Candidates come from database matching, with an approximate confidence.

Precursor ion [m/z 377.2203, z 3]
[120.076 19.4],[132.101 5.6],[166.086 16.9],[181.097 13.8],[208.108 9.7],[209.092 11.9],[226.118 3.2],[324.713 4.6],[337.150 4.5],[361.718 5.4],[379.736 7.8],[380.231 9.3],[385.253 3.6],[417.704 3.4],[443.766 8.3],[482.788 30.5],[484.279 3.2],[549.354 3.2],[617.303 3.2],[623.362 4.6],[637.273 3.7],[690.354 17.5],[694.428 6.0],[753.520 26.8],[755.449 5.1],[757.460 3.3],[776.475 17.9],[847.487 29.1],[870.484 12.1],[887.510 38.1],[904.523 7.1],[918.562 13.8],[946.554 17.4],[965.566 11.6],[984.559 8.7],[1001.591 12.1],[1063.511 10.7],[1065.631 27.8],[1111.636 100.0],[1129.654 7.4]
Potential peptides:
1. QPQQVRKVF - firm, 99%
Mods: none
Elemental formula: C51H84N16O13
Calculated mass: 1128.6404 Da
Precursor error: -1.2 ppm
Intensity explained: 41%
Backbone bonds with an ion: 6 of 8
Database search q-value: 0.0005
Taxon: Homo sapiens
Order taken from the database: R6-V8
What each peak is: 166.086 y1 | 208.108 b2-H2O | 209.092 b2-NH3 | 226.118 b2 | 324.713 y5^2 | 337.150 b3-NH3 | 380.231 y6-NH3^2 | 482.788 b8^2 | 549.354 y4 | 776.475 y6 | 847.487 b7-H2O | 887.510 y7-NH3 | 904.523 y7 | 946.554 b8-H2O | 984.559 y8-NH3 | 1001.591 y8

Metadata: The sample under study is from Homo sapiens. Sample conditions: strain: C1R.B*07:02; material: B-lymphoblastoid cells; genotype: transfected with HLA-B*07:02; treatment: uninfected; extract: HLA class I peptides immunopurified with W6/32 antibody; fraction: pool 2. Protease digestion: not performed. Acquisition instrument: Q Exactive.